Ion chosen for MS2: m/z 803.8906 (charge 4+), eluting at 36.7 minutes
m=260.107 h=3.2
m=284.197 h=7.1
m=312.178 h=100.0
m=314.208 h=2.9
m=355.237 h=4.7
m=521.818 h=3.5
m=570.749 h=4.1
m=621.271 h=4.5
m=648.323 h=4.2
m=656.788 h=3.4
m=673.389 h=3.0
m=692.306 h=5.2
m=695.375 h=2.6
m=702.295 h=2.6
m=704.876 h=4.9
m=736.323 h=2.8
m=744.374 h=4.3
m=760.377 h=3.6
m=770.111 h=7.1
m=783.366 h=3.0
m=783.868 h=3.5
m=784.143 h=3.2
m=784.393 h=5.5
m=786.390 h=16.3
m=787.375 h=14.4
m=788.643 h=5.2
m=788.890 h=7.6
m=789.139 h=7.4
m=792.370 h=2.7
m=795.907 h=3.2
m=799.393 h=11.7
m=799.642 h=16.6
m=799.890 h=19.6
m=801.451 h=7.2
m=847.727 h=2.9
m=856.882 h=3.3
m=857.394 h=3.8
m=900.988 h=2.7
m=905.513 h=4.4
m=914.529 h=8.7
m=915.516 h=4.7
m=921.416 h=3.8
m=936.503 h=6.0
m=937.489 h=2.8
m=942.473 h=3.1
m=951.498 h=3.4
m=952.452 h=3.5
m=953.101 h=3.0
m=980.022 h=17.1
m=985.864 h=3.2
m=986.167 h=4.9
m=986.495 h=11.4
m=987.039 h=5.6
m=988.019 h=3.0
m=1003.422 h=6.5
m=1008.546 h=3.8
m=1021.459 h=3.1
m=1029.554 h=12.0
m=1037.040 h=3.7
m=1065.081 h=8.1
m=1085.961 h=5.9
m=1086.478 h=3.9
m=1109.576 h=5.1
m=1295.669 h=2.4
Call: MQM(ox)ALES(-h2o)VDHTAASIEEEAEKIQANELVK
Conf.: doubtful, 30%
Not ruled out: MQM(ox)ALE(-h2o)SVDHTAASIEEEAEKIQANELVK (doubtful, 25%); MQM(ox)ALESVD(-h2o)HTAASIEEEAEKIQANELVK (doubtful, 25%)
The site of the modification is ambiguous.
Neutral mass: 3211.533 Da
Fragment matches, taking the likeliest candidate: 673.389 -> y6 | 801.451 -> y7 | 914.529 -> y8 | 521.818 -> y9^2+ | 1037.040 -> y19^2+ | 260.107 -> b2 | 1003.422 -> b9 | 570.749 -> b10^2+ | 621.271 -> b11^2+ | 656.788 -> b12^2+ | 692.306 -> b13^2+ | 792.370 -> b15^2+ | 856.882 -> b16^2+ | 921.416 -> b17^2+ | 1021.459 -> b19^2+ | 1085.961 -> b20^2+ | 942.473 -> y17-NH3^2+ | 702.295 -> b6-H2O | 783.366 -> b15-H2O^2+ | 799.393 -> precursor-H2O^4+ | 799.642 -> precursor-NH3^4+ | 783.868 -> b15-H2O^2+ isotope | 799.890 -> precursor-NH3^4+ isotope

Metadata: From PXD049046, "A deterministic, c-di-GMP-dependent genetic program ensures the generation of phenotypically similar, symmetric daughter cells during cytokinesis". Species: Myxococcus xanthus. The digest was prepared with trypsin. Instrument: Orbitrap Exploris 480 (fragmentation by HCD).